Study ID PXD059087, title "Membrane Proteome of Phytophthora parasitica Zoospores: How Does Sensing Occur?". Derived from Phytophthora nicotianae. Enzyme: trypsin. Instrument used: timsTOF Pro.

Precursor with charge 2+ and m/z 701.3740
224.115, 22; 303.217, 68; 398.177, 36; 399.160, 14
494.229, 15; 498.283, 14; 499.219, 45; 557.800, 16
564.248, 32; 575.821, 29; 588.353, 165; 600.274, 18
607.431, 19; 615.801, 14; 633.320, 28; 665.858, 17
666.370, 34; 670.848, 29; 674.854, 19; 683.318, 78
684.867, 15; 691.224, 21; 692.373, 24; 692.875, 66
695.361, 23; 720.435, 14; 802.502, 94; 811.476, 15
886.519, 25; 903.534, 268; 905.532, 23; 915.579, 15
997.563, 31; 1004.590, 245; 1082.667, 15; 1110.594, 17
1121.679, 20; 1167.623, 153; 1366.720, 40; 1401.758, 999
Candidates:
1) AYYTTTIVADKR [99%]
Monoisotopic mass: 1400.7300 Da
Precursor mass error: +2.5 ppm
Share of listed intensity explained: 82%
Backbone bonds with an ion: 7 of 11
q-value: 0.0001
Matched peaks: y2 = 303.22 | y5 = 588.35 | y7 = 802.50 | y8 = 903.53 | y9 = 1004.59 | y10 = 1167.62 | y11 2+ = 665.86 | b3 = 398.18 | b4 = 499.22 | b5 = 600.27 | y8-NH3 = 886.52 | y10-NH3 2+ = 575.82 | b6-H2O = 683.32 | prec-H2O 2+ = 692.37 | prec-NH3 2+ = 692.88 | prec = 1401.76